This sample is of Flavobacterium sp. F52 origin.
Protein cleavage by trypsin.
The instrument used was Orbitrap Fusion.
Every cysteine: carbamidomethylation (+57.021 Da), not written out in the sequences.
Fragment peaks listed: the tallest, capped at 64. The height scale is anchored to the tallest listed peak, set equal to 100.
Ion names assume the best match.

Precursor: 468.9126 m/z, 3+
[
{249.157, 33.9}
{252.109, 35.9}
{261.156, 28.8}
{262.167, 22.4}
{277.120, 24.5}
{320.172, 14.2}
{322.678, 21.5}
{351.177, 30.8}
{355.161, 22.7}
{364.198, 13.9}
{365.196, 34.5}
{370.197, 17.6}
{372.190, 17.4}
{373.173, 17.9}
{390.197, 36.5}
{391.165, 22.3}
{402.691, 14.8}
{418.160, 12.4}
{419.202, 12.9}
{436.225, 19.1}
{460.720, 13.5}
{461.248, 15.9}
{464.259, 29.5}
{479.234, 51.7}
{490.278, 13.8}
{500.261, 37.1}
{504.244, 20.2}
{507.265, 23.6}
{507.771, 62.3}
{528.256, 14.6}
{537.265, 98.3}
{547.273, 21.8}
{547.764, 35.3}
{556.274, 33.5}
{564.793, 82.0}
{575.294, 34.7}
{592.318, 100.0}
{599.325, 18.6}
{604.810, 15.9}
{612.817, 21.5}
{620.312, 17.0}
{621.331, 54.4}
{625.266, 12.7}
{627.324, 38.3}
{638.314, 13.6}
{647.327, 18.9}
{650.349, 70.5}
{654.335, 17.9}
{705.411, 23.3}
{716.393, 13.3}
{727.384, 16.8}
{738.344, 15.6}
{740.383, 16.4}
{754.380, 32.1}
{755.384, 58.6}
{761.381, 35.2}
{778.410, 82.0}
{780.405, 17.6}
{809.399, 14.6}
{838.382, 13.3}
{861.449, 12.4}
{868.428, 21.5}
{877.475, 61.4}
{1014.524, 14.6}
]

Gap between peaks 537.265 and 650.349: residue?
The difference is 113.084, which corresponds to leucine or isoleucine (L/I), residue mass 113.084.

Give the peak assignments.
y2 +NK 261.16; y3 +E 390.20; y4 +F 537.27; y5 +I 650.35; y6 +Q 778.41; y7 +V 877.48; y8 +H 1014.52; y8++ 507.77; y9++ +N 564.79; y10++ +I 621.33; b4 528.26; b5 +V 627.32; b6 +Q 755.38; y3-H2O 372.19; y3-NH3 373.17; y6-NH3 761.38; y9-NH3++ 556.27; y10-NH3++ 612.82; a2 249.16; a4 500.26; a5 599.33; a6 727.38; internal NH 252.11; internal FE 277.12; internal NHV 351.18; internal INHV 464.26; internal NHVQ 479.23; internal IFEN 504.24

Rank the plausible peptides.
YINHVQIFENK - secure